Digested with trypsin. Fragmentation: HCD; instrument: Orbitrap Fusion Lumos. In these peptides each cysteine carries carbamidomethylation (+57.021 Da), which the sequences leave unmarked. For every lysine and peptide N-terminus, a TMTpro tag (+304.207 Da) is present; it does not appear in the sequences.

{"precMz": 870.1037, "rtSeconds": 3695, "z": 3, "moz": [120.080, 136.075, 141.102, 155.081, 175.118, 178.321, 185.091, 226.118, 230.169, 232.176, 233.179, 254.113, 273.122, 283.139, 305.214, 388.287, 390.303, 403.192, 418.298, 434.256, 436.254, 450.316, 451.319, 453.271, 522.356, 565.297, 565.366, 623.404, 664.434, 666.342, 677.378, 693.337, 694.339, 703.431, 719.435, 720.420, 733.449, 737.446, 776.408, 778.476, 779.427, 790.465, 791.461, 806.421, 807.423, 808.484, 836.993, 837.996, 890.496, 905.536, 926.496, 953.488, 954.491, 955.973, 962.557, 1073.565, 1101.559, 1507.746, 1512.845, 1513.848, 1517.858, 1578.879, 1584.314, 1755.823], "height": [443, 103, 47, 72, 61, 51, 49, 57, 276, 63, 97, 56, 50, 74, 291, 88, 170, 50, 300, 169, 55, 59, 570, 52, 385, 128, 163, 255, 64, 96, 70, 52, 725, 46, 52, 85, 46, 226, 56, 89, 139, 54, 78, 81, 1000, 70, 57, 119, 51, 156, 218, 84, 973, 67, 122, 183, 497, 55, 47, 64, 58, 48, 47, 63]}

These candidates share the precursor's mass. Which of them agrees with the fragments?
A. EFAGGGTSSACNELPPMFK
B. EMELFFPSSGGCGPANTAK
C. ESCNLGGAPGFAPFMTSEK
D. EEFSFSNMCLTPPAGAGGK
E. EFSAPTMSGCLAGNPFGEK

The answer is B.

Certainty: 0.99
Ion assignments:
mz,ion
120.080,imm. F
155.081,internal GP
185.091,internal PS
226.118,internal GPA
283.139,internal PAN
305.214,cleaved tag
434.256,b1
451.319,y1
453.271,y6^2
522.356,y2
565.297,b2
623.404,y3
666.342,a3
694.339,b3
719.435,y4-H2O
720.420,y4-NH3
737.446,y4
779.427,a4
791.461,y5-NH3
807.423,b4
808.484,y5
905.536,y6
926.496,a5
954.491,b5
962.557,y7
1073.565,a6
1101.559,b6
1507.746,y13